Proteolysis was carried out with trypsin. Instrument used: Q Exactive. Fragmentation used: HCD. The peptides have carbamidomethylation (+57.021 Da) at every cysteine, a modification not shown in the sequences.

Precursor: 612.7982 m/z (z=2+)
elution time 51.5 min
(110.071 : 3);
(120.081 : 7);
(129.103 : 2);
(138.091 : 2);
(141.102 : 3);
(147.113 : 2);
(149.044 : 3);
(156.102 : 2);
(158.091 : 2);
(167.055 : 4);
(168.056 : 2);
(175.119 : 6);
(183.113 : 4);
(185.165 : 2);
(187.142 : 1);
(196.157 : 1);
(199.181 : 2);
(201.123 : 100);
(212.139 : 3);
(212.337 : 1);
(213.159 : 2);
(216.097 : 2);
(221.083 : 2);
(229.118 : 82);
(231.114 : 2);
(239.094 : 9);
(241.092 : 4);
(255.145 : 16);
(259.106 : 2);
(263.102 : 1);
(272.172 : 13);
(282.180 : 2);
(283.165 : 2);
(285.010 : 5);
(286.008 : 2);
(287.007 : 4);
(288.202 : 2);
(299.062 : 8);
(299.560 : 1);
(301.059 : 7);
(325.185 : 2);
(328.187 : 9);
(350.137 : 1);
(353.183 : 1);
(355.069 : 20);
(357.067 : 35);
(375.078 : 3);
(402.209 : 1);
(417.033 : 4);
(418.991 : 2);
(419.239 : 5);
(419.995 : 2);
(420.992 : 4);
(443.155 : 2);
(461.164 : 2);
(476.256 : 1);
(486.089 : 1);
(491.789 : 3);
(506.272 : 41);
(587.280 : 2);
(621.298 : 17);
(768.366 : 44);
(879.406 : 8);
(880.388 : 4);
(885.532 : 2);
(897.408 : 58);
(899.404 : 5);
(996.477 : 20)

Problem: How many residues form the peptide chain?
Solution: It has 10 residues.

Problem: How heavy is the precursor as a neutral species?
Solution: 1223.582 Da, calculated as (m/z − 1.00728) × 2.

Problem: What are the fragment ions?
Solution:
175.119	y1
272.172	y2
419.239	y3
506.272	y4
621.298	y5
768.366	y6
897.408	y7
996.477	y8
229.118	b2
328.187	b3
158.091	y1-NH3
255.145	y2-NH3
402.209	y3-NH3
879.406	y7-H2O
880.388	y7-NH3
201.123	a2
185.165	internal LV-CO
213.159	internal LV
263.102	internal FD
350.137	internal FDS
120.081	immonium F

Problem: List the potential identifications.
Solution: DLVEFDSFPR
Confidence in the match: confident, 99%

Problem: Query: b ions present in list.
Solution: b2 and b3.

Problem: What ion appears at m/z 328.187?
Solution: Identity of m/z 328.187: b3 - the first 3 residues (DLV), charge 1+.